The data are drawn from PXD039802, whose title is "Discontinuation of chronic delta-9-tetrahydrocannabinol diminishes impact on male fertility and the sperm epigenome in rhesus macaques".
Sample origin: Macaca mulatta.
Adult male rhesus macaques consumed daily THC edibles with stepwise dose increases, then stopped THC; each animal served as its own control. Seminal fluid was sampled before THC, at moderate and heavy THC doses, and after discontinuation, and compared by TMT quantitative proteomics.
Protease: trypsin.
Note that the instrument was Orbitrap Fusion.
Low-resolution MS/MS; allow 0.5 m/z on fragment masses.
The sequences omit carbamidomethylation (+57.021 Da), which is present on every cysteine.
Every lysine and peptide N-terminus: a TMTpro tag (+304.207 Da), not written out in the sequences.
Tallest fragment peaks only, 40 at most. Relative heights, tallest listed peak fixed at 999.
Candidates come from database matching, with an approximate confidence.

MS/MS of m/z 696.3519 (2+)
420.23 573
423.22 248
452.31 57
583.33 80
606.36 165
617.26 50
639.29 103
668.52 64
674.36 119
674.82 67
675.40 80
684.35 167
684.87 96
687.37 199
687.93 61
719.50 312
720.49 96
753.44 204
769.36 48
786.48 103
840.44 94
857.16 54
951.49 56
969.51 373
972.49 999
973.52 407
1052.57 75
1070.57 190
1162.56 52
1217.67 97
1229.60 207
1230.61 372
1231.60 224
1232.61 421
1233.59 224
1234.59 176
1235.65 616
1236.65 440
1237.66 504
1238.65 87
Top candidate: DWFSETFR [almost certain, 99%]
PTMs: only the fixed ones | Formula: C59[13C]7H91N13[15N]2O18 | Monoisotopic mass: 1390.6842 Da | Precursor error: +3.6 ppm | Intensity explained: 46% | Backbone bonds with an ion: 7 of 7 | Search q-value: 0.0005 | Order not fixed by the main ion series: none
Fragment matches: 423.22 y3; 639.29 y5; 786.48 y6; 972.49 y7; 420.23 b1; 606.36 b2; 753.44 b3; 840.44 b4; 969.51 b5; 1070.57 b6; 1217.67 b7; 769.36 y6-NH3; 951.49 b5-H2O; 1052.57 b6-H2O; 687.37 precursor-H2O^2; 973.52 y7+i